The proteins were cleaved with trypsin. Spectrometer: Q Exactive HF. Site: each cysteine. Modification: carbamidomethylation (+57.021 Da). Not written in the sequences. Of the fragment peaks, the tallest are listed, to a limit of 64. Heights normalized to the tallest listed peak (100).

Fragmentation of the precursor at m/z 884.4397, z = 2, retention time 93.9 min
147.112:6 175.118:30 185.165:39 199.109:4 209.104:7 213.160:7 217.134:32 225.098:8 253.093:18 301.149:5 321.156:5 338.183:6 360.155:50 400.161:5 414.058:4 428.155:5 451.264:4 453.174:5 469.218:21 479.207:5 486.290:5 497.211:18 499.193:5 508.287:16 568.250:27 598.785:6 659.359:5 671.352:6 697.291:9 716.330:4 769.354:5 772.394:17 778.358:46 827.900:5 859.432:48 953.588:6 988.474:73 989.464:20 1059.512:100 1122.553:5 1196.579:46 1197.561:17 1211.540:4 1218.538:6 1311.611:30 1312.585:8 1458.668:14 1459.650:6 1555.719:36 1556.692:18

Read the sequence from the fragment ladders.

A neutral mass of 1766.865 Da follows from the precursor at m/z 884.4397 with charge 2+.

Series: y; read from: C-terminus; start: water plus a proton (19.018):
y1 175.118: +156.100 = R
y2 338.183: +163.065 = Y
y3 451.264: +113.081 = L/I
y4 508.287: +57.023 = G
y5 671.352: +163.065 = Y
y6 772.394: +101.042 = T
y7 859.432: +87.038 = S
y8 988.474: +129.042 = E
y9 1059.512: +71.038 = A
y10 1196.579: +137.067 = H
y11 1311.611: +115.032 = D
y12 1458.668: +147.057 = F
y13 1555.719: +97.051 = P
Delta (MH+ - last y): 212.15 = a gap that may be L/I + V (this step gives no order)

Result: [212.15]PFDHAESTYGLYR, incomplete where a mass is shown. Mass does not tell L from I, so L stands for either.

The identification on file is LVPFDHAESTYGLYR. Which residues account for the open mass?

LV accounts for the 212.15 gap (calc. 212.152).
Its calculated mass is 1766.863 Da, and the precursor gives 1766.865.

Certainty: confident
Peaks accounted for:
175.118  y1
338.183  y2
451.264  y3
508.287  y4
671.352  y5
772.394  y6
859.432  y7
988.474  y8
1059.512  y9
1196.579  y10
598.785  y10 2+
1311.611  y11
1458.668  y12
1555.719  y13
778.358  y13 2+
827.900  y14 2+
213.160  b2
321.156  y2-NH3
769.354  y13-H2O 2+
185.165  a2
209.104  int(HA)
225.098  int(DH-CO)
253.093  int(DH)
360.155  int(PFD)
400.161  int(FDH)
453.174  int(DHAE)
497.211  int(PFDH)
568.250  int(PFDHA)
697.291  int(PFDHAE)